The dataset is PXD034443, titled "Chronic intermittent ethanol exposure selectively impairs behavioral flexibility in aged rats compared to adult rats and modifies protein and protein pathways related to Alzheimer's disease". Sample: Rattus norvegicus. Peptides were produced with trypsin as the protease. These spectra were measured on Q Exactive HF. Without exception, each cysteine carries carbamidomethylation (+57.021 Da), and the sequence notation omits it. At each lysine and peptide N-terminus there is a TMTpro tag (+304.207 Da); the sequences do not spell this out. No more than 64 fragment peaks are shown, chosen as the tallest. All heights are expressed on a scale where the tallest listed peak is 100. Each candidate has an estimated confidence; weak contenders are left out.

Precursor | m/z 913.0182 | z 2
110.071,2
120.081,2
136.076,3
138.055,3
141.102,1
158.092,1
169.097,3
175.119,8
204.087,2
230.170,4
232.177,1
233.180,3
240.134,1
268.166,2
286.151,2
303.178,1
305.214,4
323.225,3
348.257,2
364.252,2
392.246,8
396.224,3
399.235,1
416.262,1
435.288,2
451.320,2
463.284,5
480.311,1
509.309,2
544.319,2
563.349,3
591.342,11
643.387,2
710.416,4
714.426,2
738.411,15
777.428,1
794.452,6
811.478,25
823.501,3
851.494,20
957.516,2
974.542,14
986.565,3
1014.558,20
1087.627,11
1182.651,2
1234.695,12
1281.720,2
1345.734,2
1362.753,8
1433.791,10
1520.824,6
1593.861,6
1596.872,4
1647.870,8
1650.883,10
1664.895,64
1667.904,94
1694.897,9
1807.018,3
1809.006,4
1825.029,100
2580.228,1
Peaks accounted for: y1 = 175.119; y2 = 303.178; y3 = 416.262; y4 = 544.319; y5 = 643.387; y6 = 714.426; y7 = 811.478; y8 = 974.542; y9 = 1087.627; y10 = 1234.695; y11 = 1362.753; y12 = 1433.791; b1 = 392.246; b2 = 463.284; b3 = 591.342; b4 = 738.411; b5 = 851.494; b6 = 1014.558; b8 = 1182.651; b9 = 1281.720; y1-NH3 = 158.092; y2-NH3 = 286.151; y3-NH3 = 399.235; y7-NH3 = 794.452; y8-NH3 = 957.516; y11-NH3 = 1345.734; a1 = 364.252; a2 = 435.288; a3 = 563.349; a4 = 710.416; a5 = 823.501; a6 = 986.565; precursor = 1825.029; internal PAV = 268.166; internal PAVQ = 396.224; internal PAVQL = 509.309; Imm-F = 120.081; Imm-Y = 136.076; whole tag = 305.214
Likeliest peptide: SAQFLYPAVQLQR
Match confidence: very strong
Other candidates: none found
Modified residues: only the fixed ones
Error: -0.0 ppm
Explained intensity: 58%
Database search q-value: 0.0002
Observed mass: 1824.022 Da